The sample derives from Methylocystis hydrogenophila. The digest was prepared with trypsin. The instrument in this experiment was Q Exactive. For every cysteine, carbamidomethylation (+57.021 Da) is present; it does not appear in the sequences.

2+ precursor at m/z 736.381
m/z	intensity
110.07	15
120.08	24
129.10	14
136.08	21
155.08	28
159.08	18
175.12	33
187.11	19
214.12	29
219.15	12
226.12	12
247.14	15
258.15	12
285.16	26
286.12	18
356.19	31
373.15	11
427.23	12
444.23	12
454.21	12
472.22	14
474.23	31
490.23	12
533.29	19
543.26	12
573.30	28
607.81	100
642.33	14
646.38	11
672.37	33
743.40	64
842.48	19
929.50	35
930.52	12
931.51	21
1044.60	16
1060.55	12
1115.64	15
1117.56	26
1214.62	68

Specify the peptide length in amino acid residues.
15 amino acid residues.

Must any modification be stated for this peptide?
Modifications to report: none.

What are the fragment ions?
175.12	y1
474.23	y4
573.30	y5
672.37	y6
743.40	y7
842.48	y8
929.50	y9
1060.55	y10
1117.56	y11
1214.62	y12
607.81	y12++
159.08	b2
258.15	b3
543.26	b6
155.08	internal PG
187.11	internal SV
286.12	internal PGM
373.15	internal PGMS
472.22	internal PGMSV

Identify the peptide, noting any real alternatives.
TGVPGMSVAVVSPDR
ID confidence: very high, 99%

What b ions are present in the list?
b2, b3 and b6.

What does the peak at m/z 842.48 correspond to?
The identity of the m/z 842.48 peak is y8: the last 8 residues (VAVVSPDR), charge 1+.

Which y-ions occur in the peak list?
y1, y4, y5, y6, y7, y8, y9, y10, y11 and y12.

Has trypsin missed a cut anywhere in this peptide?
No missed cleavages.